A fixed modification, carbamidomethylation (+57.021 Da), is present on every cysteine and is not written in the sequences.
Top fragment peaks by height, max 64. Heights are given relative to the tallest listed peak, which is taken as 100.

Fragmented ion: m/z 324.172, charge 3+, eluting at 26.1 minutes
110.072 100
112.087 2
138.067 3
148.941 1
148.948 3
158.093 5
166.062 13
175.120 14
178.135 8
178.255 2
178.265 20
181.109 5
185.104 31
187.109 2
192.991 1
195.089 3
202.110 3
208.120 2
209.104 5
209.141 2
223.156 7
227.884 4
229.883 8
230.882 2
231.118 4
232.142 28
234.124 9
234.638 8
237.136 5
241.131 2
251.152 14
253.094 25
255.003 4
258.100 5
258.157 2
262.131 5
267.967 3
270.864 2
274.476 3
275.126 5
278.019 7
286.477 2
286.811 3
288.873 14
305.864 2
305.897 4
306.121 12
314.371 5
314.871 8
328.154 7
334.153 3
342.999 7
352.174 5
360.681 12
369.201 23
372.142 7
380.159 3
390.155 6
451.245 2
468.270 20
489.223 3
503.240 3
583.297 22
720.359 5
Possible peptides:
1) LHHDVHGR [99%]
Monoisotopic mass: 969.4893 Da
Protein match: Small ribosomal subunit protein uS5 (rpsE, Q2K9J9)
Species: Rhizobium etli
Measured neutral mass: 969.494 Da
Residues whose order the peaks leave open: none
Peak assignments: 110.07 [imm(H)] | 112.09 [imm(R-NH3)] | 158.09 [y1-NH3] | 175.12 [y1] | 185.10 [y3++] | 195.09 [HG internal] | 209.14 [VH-CO internal] | 223.16 [a2] | 232.14 [y2] | 234.64 [y4++] | 237.14 [VH internal] | 251.15 [b2] | 253.09 [HD internal] | 275.13 [HH internal] | 286.48 [y7+++] | 352.17 [y3-NH3] | 360.68 [y6++] | 369.20 [y3] | 390.16 [HHD internal] | 451.25 [y4-NH3] | 468.27 [y4] | 489.22 [HHDV internal] | 503.24 [b4] | 583.30 [y5] | 720.36 [y6]

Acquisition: This sample is of Rhizobium etli CFN 42 origin. The sample: strain: CFN42; material: bacteroids from root nodules; setting: symbiosis with Phaseolus vulgaris; time: 18 days post-inoculation. Protease for the digest: trypsin. Fragmentation by HCD; spectra measured on LTQ.